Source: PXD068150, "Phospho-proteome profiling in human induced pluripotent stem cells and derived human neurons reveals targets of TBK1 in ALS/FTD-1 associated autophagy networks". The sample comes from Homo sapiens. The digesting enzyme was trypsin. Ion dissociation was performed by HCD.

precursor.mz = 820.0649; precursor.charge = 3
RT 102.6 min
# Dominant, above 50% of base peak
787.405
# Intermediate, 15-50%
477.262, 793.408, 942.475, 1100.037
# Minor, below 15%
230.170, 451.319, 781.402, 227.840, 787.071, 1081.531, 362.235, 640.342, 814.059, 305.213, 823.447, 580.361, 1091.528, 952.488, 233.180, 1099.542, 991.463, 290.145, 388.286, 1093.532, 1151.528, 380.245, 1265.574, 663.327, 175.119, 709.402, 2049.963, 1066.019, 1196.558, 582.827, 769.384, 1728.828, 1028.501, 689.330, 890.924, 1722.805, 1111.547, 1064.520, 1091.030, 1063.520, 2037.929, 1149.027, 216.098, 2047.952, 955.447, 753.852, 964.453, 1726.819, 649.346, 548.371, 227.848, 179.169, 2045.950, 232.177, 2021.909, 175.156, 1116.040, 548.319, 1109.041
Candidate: [TMTpro]-GDGEK[TMTpro]S[Phospho]DEENEEK[TMTpro]
Confidence: secure
Mods: a TMTpro tag on the N-terminus, a TMTpro tag on K5, phosphorylation on S6 and a TMTpro tag on K13; Molecular formula: C80[13C]21H164N19[15N]6O42P; Calculated monoisotopic mass: 2457.1730 Da; Backbone bonds with an ion: 11 of 12; Taxon: Homo sapiens; Precursor neutral mass: 2457.173 Da
Fragment ions: y1 451.319 | y2 580.361 | y3 709.402 | y4 823.447 | y5 952.488 | y6 1081.531 | y7 1196.558 | y11^2+ 991.463 | b1 362.235 | b2 477.262 | b4 663.327 | b5^2+ 548.319 | b7^2+ 689.330 | b8^2+ 753.852 | y6-H2O 1063.520 | y8-H3PO4 1265.574 | y11-H3PO4^2+ 942.475 | b6-H3PO4^2+ 582.827 | b7-H3PO4^2+ 640.342 | b9-H3PO4^2+ 769.384 | b11-H3PO4^2+ 890.924 | b12-H3PO4^2+ 955.447 | p-H3PO4^3+ 787.405 | p-H2O^3+ 814.059 | intact tag 305.213 | y6-H2O isotope 1064.520